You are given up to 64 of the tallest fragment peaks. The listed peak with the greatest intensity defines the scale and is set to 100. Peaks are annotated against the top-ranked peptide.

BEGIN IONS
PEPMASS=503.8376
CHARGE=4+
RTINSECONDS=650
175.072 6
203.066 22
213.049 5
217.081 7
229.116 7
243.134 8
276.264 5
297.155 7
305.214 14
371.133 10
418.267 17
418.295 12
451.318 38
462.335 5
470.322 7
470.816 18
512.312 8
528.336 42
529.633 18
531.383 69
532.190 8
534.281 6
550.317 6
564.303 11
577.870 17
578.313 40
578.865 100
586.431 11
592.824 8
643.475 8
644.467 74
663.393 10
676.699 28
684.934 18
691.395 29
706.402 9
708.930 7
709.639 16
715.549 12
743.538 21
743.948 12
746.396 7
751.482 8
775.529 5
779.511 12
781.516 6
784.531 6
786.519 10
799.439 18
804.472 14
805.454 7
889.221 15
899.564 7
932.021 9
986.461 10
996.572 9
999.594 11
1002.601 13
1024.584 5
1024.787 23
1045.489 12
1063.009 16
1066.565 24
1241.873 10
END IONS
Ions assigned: 451.318 = y1 +K(tmtpro), 470.816 = y3++ +GK(tmtpro), 528.336 = y4++ +D, 578.865 = y5++ +T, 684.934 = y7++ +VI, 418.295 = b1 +(tmtpro)-I, 531.383 = b2 +L, 644.467 = b3 +I, 743.538 = b4 +V, 781.516 = b9++, 706.402 = int TDGK(tmtpro), 305.214 = whole tag
Peptide matches:
- (tmtpro)-ILIVITDGK(tmtpro)K(tmtpro) (prob. 99%)
PTMs: a TMTpro tag on the N-terminus, a TMTpro tag on K9 and a TMTpro tag on K10 | Formula: C75[13C]21H169N15[15N]6O23 | Theoretical neutral mass: 2011.3227 Da | Bonds covered: 8 of 9 | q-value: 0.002 | Taxon: Homo sapiens | Measured neutral mass: 2011.321 Da

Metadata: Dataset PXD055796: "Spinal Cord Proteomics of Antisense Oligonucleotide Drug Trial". The sample was taken from Homo sapiens. Recorded for this sample: run type: fraction series; material: spinal cord tissue; extract: high-pH reversed-phase peptide fraction; fraction: 54. Proteolysis: trypsin. The peptide ions were fragmented by HCD; the mass spectrometer was Orbitrap Astral.